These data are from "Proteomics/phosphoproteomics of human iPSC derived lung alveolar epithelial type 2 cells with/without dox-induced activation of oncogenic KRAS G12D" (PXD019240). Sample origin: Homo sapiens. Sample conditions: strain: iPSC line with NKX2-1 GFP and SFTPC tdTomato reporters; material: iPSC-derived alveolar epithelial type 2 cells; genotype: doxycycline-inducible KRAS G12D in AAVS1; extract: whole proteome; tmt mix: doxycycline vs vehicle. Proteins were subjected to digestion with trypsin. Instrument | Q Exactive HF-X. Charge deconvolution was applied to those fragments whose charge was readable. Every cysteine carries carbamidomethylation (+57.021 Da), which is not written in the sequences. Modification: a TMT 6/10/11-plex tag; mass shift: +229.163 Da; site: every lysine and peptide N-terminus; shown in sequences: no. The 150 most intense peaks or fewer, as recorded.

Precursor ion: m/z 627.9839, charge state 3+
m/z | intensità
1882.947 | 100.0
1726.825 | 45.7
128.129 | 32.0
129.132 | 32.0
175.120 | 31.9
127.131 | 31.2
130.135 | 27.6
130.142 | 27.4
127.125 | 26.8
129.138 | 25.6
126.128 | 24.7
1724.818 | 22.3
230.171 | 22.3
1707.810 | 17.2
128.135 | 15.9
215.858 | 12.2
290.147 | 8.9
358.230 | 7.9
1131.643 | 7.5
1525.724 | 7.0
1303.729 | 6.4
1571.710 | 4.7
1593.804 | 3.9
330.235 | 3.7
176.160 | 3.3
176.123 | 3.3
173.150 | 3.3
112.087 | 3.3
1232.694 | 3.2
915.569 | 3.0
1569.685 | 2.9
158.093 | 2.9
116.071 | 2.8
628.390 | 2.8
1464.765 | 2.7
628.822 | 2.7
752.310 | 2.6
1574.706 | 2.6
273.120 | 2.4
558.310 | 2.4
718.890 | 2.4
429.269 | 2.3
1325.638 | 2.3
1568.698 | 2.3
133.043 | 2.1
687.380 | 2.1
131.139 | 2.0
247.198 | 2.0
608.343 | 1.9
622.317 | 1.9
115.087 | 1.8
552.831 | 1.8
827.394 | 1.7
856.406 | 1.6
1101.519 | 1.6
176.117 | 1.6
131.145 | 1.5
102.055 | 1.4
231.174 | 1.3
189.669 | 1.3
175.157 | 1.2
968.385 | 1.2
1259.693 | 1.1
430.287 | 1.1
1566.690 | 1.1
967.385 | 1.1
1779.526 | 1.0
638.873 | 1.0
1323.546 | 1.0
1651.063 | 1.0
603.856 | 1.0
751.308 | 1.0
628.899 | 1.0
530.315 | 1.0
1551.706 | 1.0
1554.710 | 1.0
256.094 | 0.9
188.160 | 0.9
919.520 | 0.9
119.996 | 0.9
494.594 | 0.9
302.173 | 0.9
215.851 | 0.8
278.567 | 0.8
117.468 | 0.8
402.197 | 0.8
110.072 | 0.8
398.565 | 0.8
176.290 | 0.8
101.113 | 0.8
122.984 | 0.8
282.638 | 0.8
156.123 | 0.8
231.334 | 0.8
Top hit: QAEKSETACEDR
Probability correct: 99%
Mods: only the fixed ones; Monoisotopic mass: 1880.9304 Da; Precursor error: -0.3 ppm; Protein's organism: Homo sapiens
Peak annotations:
  102.055 imm E
  112.087 imm R-NH3
  126.128 tag reporter
  127.125 tag reporter
  127.131 tag reporter
  128.129 tag reporter
  128.135 tag reporter
  129.132 tag reporter
  129.138 tag reporter
  130.135 tag reporter
  130.142 tag reporter
  131.139 tag reporter
  131.145 tag reporter
  133.043 imm C(cam)
  158.093 y1-NH3
  175.120 y1
  176.123 y1 M+1
  230.171 tag ion
  231.174 tag ion M+1
  273.120 y2-NH3
  290.147 y2
  330.235 a1
  358.230 b1
  429.269 b2
  530.315 a3
  558.310 b3
  622.317 precursor-NH3(3+)
  751.308 y6
  915.569 b4
  967.385 y8
  968.385 y8 M+1
  1131.643 b6
  1232.694 b7
  1303.729 b8